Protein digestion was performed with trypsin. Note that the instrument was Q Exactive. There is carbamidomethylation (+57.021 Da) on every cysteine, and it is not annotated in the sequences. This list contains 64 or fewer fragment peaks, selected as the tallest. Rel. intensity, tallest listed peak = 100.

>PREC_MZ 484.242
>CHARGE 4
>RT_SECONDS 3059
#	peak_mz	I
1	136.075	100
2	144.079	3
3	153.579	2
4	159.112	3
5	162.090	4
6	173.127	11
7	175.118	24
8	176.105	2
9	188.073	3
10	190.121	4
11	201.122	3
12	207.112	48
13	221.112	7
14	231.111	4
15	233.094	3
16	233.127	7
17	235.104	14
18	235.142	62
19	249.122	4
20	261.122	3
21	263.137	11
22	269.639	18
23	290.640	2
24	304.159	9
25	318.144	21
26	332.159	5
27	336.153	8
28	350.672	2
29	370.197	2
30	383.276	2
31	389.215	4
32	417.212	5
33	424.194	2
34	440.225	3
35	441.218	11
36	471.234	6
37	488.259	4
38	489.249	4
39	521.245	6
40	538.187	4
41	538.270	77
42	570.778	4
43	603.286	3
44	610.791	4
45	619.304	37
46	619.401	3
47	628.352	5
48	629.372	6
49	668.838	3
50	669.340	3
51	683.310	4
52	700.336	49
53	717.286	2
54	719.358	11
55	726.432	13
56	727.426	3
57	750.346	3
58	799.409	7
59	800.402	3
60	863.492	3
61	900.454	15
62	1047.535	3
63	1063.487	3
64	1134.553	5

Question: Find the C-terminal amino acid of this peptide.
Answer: Arginine (R).

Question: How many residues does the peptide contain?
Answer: It contains 16 residues.

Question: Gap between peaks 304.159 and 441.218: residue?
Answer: The spacing comes out at 137.059. That corresponds to histidine (H), residue mass 137.059.

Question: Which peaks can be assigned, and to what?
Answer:
* 175.118 = y1
* 304.159 = y2
* 441.218 = y3
* 221.112 = y3²⁺
* 538.270 = y4
* 269.639 = y4²⁺
* 750.346 = y6
* 489.249 = y8²⁺
* 570.778 = y9²⁺
* 619.304 = y10²⁺
* 668.838 = y11²⁺
* 719.358 = y12²⁺
* 263.137 = b2
* 424.194 = y3-NH3
* 521.245 = y4-NH3
* 318.144 = y5-H2O²⁺
* 610.791 = y10-NH3²⁺
* 332.159 = b3-H2O
* 235.142 = a2
* 173.127 = internal-TV-CO
* 201.122 = internal-TV
* 231.111 = internal-FT-H2O
* 233.127 = internal-PY-CO
* 249.122 = internal-FT
* 261.122 = internal-PY
* 336.153 = internal-SFT
* 440.225 = internal-ARPD
* 488.259 = internal-PYAR
* 700.336 = internal-PYARPD
* 136.075 = immonium Y
* 669.340 = y11²⁺ isotope

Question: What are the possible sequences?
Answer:
1) YVSFTVPYARPDPHER, probability 0.99

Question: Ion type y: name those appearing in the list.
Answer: y1, y2, y3, y4, y6, y8, y9, y10, y11 and y12.

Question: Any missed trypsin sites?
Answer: There are none.